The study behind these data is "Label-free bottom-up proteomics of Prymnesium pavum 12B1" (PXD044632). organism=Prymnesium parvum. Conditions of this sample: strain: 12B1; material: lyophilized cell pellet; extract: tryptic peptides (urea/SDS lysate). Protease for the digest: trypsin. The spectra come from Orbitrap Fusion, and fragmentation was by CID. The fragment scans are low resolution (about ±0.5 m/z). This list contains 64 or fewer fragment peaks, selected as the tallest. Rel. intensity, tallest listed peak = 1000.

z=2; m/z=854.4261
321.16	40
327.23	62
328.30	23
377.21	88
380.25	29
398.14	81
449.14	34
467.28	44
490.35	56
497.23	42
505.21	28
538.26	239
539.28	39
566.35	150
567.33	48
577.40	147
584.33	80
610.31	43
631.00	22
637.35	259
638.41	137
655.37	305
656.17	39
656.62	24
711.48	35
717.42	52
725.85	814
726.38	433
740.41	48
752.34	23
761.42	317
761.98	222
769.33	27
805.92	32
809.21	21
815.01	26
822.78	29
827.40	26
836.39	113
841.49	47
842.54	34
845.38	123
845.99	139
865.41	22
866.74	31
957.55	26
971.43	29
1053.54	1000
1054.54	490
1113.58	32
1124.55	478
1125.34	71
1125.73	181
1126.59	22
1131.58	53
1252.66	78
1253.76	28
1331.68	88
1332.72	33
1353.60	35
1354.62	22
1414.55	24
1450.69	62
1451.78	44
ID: VSAPTQAPDTYSITTR [almost certain, 99%]
PTMs: none
Calculated mass: 1706.8475 Da
Mass error: -5.8 ppm
Share of listed intensity explained: 66%
Bond coverage: 12 of 15
Protein match: D-xylose 1-dehydrogenase (NADP(+), D-xylono-1,5-lactone-forming) (AB1Y20_015393, A0AB34K0R3)
Observed mass: 1706.838 Da
Stretches of unproven order: V1-S2, T14-R16
Peak assignments:
327.23,a4
377.21,y3
490.35,y4
566.35,b6-H2O
577.40,y5
584.33,b6
637.35,b7-H2O
655.37,b7
725.85,y13^2+
740.41,y6
752.34,b8
761.42,y14^2+
841.49,y7
845.38,precursor-H2O^2+
1053.54,y9
1054.54,y9 M+1
1113.58,b11-H2O
1124.55,y10
1131.58,b11
1252.66,y11
1253.76,y11 M+1
1331.68,b13
1332.72,b13 M+1
1353.60,y12
1354.62,y12 M+1
1450.69,y13
1451.78,y13 M+1